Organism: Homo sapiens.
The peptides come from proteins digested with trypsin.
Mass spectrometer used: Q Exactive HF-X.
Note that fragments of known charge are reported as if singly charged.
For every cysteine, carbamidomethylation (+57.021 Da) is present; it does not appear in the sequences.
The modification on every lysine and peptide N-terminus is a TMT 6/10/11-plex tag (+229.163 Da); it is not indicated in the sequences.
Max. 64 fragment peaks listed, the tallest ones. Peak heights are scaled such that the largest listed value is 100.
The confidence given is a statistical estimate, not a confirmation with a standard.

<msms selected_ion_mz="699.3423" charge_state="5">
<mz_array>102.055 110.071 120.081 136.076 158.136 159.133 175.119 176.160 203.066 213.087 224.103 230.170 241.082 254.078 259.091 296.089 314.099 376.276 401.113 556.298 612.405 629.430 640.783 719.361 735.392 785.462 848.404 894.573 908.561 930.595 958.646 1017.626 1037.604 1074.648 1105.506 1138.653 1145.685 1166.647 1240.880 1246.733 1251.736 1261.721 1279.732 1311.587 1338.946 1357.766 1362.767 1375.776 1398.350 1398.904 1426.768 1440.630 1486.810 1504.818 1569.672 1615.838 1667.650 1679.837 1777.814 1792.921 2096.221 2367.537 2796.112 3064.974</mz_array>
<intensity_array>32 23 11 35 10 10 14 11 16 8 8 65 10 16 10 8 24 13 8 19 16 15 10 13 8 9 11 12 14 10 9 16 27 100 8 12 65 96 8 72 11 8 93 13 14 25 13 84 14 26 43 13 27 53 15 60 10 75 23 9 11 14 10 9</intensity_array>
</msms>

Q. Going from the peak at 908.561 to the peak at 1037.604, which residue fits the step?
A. The two peaks differ by 129.043; this matches glutamate (E), residue mass 129.043.

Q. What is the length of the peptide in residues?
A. The peptide has 24 residues.

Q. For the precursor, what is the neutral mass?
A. It comes to 3491.675 Da, via (m/z − 1.00728) × 5.

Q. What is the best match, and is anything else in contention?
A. {"SFSKEELM(ox)S(ph)S(ph)DLEETAGSTSIPKR": "99%"}

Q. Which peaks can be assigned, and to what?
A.
102.055  E immonium
120.081  F immonium
175.119  y1
230.170  whole tag
241.082  int EE-H2O
259.091  int EE
612.405  y3-NH3
629.430  y3
908.561  b4
930.595  y6
1017.626  y7
1037.604  b5
1074.648  y8
1138.653  a6
1145.685  y9
1166.647  b6
1246.733  y10
1251.736  a7
1261.721  b7-H2O
1279.732  b7
1357.766  y11-H2O
1362.767  b8-CH4SO
1375.776  y11
1426.768  b8
1486.810  y12-H2O
1504.818  y12
1777.814  b11-H3PO4

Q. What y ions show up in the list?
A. y1, y3, y6, y7, y8, y9, y10, y11 and y12.